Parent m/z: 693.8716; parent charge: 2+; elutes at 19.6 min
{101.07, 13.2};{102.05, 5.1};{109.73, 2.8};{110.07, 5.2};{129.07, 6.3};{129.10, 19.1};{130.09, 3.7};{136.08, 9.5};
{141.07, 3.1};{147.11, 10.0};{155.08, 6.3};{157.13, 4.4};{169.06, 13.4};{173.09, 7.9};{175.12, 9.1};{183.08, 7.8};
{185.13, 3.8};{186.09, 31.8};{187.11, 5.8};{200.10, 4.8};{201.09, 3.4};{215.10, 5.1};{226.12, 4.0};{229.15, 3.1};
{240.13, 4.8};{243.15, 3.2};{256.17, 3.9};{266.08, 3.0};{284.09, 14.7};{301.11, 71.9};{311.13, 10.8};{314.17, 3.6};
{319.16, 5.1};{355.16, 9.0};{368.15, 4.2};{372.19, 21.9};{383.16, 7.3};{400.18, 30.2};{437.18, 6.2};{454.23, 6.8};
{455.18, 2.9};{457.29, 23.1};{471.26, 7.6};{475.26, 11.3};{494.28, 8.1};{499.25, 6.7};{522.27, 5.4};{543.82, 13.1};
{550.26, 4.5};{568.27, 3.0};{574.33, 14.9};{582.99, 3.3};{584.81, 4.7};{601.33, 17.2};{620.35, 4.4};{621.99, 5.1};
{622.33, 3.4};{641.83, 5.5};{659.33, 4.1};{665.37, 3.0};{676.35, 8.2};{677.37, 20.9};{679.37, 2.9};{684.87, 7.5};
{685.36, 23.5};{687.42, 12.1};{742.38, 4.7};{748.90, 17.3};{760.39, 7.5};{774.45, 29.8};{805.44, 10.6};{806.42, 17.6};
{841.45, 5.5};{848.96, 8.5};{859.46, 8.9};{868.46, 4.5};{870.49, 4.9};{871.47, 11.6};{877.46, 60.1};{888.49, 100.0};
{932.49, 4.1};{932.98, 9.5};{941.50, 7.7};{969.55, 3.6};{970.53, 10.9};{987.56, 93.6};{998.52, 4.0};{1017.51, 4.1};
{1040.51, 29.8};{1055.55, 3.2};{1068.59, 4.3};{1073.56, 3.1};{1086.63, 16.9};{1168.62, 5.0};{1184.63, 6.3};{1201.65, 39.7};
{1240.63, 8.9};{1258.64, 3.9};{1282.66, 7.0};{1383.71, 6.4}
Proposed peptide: GQDVVNSIVRGDK [very high]
PTMs: none | Monoisotopic mass: 1385.7263 Da | Intensity explained: 60% | Cleavages seen: 10 of 12 | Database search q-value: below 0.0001 | Order not shown by the fragments: G1-Q2, G11-D12
Ions assigned:
888.49,y8
987.56,y9
301.11,b3
1201.65,y11
186.09,b2
400.18,b4
774.45,y7
685.36,precursor-NH3 2+
372.19,a4
129.10,y1-H2O
601.33,y11 2+
1086.63,y10
574.33,y5
284.09,b3-NH3
169.06,b2-NH3
101.07,imm Q
543.82,y10 2+
687.42,y6
871.47,y8-NH3
475.26,y4
970.53,y9-NH3
147.11,y1
1240.63,b12
494.28,y9 2+
471.26,a5
684.87,precursor-H2O 2+
383.16,b4-NH3
499.25,b5
1184.63,y11-NH3
187.11,internal DV-CO
319.16,y3
215.10,internal DV
870.49,y8-H2O
1068.59,b10
130.09,y1-NH3
314.17,internal DVV
969.55,y9-H2O
Probable co-eluting peptide: EAQGSLLTNKYAEGYPGKR, charge 3, m/z 694.69; its peaks: y1 175.12, b2 201.09, y4 457.29, y5 620.35, y6 677.37, y7 806.42, y9 1040.51, y10 1168.62, y11 1282.66, y12 1383.71

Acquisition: Species sampled: Akkermansia muciniphila ATCC BAA-835. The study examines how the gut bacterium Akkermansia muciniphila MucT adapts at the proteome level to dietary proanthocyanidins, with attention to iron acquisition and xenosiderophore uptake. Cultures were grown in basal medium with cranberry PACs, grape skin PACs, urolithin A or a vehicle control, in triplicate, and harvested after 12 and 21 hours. Digested with trypsin. Instrument: Orbitrap Exploris 480; fragmentation: HCD.